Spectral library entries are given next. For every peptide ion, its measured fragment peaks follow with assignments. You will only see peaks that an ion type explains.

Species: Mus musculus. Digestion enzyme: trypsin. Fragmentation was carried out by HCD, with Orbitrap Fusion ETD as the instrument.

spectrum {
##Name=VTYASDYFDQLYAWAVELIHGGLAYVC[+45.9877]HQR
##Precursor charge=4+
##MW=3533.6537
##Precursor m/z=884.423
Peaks
- 120.080 (35) (imm F)
- 136.075 (100) (imm Y)
- 159.092 (34) (imm W)
- 173.128 (17) (a2)
- 175.118 (18) (y1)
- 201.123 (17) (b2)
- 235.108 (16) (int YA)
- 242.149 (13) (int QL)
- 244.093 (18) (int DQ)
- 258.123 (13) (int AW)
- 346.176 (20) (b3-H2O)
- 391.164 (13) (int FDQ)
- 589.230 (15) (y4)
- 643.799 (26) (y11²⁺)
- 688.307 (17) (y5)
- 821.410 (16) (y14²⁺)
- 851.377 (17) (y6)
- 870.936 (28) (y15²⁺)
- 897.446 (12) (y16-H2O²⁺)
- 906.460 (42) (y16²⁺)
- 922.416 (14) (y7)
- 999.501 (43) (y17²⁺)
- 1035.015 (51) (y18²⁺)
- 1092.510 (21) (y9)
- 1116.548 (60) (y19²⁺)
- 1149.529 (68) (y10)
- 1286.595 (63) (y11)
- 1294.644 (20) (y22²⁺)
- 1303.586 (12) (b11)
- 1399.682 (25) (y12)
}
Match probability: 99%

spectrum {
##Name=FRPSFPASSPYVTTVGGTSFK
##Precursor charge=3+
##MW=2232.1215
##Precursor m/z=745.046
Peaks
- 120.080 (33) (imm F)
- 129.102 (56) (y1-H2O)
- 136.075 (41) (imm Y)
- 277.155 (45) (y2-NH3)
- 360.192 (56) (int PYV)
- 596.305 (76) (y6)
- 635.332 (39) (b5)
- 695.372 (47) (y7)
- 796.416 (62) (y8)
- 803.421 (32) (b7)
- 897.470 (100) (y9)
- 949.490 (47) (a9)
- 959.478 (54) (b9-H2O)
- 977.481 (68) (b9)
- 996.537 (48) (y10)
- 1237.603 (26) (b11)
- 1256.658 (29) (y12)
}
Match probability: 99%

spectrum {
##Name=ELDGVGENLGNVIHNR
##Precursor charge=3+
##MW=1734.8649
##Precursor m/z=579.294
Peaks
- 175.119 (18) (y1)
- 215.139 (47) (a2)
- 225.123 (27) (b2-H2O)
- 301.114 (23) (int GEN)
- 340.150 (22) (b3-H2O)
- 397.171 (23) (b4-H2O)
- 426.221 (43) (y3)
- 539.305 (46) (y4)
- 611.817 (33) (y11²⁺)
- 638.372 (21) (y5)
- 752.413 (27) (y6)
- 809.438 (100) (y7)
- 922.523 (27) (y8)
}
Match probability: 99%